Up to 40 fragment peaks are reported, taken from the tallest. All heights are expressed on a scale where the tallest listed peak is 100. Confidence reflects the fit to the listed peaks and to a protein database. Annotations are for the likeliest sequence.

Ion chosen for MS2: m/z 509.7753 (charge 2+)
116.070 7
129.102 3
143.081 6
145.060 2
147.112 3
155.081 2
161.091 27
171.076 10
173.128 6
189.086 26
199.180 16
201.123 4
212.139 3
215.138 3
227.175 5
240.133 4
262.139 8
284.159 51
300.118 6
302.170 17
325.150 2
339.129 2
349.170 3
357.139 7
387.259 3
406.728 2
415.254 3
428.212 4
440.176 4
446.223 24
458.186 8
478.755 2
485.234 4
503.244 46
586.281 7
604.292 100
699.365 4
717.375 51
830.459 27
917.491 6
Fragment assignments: 147.11: y1 | 262.14: y2 | 349.17: y3 | 446.22: y4 | 503.24: y5 | 604.29: y6 | 717.38: y7 | 830.46: y8 | 917.49: y9 | 189.09: b2 | 302.17: b3 | 415.25: b4 | 129.10: y1-H2O | 428.21: y4-H2O | 485.23: y5-H2O | 586.28: y6-H2O | 699.37: y7-H2O | 406.73: y8-H2O++ | 171.08: b2-H2O | 284.16: b3-H2O | 161.09: a2 | 387.26: a4 | 155.08: GP internal | 173.13: SL-CO internal | 199.18: LI-CO internal | 201.12: SL internal | 215.14: IT internal | 227.18: LI internal | 300.12: PSD internal | 357.14: GPSD internal
ID: TSLITGPSDK
Conf.: secure, 99%
Formula: C43H75N11O17 | Mass error: +1.8 ppm | Intensity explained: 93% | Backbone bonds with an ion: 9 of 9 | Protein: Cathepsin E (CTSE, P14091) | Location: 284-293 | Taxon: Homo sapiens | Observed mass: 1017.536 Da | Order taken from the database: none

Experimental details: In terms of species, the sample is from Homo sapiens. The data were collected using HCD fragmentation.